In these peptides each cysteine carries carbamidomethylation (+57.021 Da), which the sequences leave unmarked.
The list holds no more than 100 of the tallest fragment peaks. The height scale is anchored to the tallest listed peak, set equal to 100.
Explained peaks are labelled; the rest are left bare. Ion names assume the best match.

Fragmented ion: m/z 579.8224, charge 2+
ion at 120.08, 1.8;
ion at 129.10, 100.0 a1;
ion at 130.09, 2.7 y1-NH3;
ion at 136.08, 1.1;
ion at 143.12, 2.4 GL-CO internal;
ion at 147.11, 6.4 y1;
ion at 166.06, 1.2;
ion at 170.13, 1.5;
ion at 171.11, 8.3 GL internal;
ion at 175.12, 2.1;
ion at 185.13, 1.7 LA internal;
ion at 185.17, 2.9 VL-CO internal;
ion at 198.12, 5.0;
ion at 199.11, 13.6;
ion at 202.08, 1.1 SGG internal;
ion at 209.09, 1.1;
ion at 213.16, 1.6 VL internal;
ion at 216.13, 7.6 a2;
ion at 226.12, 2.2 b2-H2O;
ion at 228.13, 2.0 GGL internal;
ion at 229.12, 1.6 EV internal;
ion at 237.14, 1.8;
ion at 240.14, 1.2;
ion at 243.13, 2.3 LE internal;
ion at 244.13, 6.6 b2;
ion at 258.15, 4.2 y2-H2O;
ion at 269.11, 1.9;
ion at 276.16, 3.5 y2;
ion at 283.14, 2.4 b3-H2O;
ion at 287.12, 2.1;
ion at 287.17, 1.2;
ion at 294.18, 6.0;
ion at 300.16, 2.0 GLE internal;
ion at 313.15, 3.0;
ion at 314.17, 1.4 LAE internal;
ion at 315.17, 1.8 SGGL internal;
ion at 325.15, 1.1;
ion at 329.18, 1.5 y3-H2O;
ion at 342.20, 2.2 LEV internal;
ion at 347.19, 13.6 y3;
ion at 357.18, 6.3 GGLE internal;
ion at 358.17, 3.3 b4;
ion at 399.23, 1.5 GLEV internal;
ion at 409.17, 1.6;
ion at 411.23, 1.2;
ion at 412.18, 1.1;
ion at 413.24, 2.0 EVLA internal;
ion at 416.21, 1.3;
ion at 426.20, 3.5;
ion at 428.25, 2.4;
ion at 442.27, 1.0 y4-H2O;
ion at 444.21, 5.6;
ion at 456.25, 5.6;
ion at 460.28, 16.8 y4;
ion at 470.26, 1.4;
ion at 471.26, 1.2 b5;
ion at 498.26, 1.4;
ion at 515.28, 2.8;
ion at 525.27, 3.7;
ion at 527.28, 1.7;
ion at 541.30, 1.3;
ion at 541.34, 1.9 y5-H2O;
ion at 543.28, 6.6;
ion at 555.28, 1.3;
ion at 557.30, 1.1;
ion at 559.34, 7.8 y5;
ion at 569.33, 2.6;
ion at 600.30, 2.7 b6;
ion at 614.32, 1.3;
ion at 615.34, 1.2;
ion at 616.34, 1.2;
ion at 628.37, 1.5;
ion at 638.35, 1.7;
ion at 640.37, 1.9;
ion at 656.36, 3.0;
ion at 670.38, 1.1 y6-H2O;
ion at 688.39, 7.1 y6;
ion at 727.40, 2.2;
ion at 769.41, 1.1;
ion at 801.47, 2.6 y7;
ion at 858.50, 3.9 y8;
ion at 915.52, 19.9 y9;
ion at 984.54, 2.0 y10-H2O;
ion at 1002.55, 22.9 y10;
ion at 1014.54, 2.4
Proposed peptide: [+43.0058]-ISGGLEVLAEK, 0.99
Formula: C50H87N13O18
Protein match: Acidic leucine-rich nuclear phosphoprotein 32 family member E (ANP32E, Q9BTT0)
Organism: Homo sapiens
Residues the ladder does not order: none

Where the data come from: In terms of species, the sample is from Homo sapiens. Recorded for this sample: clinical group: histologically normal; time: fetal; material: brain; extract: basic reversed-phase peptide fractionation; method: basic reversed-phase fractionation, LTQ Orbitrap Elite; fraction: 01. The spectra were recorded with HCD fragmentation.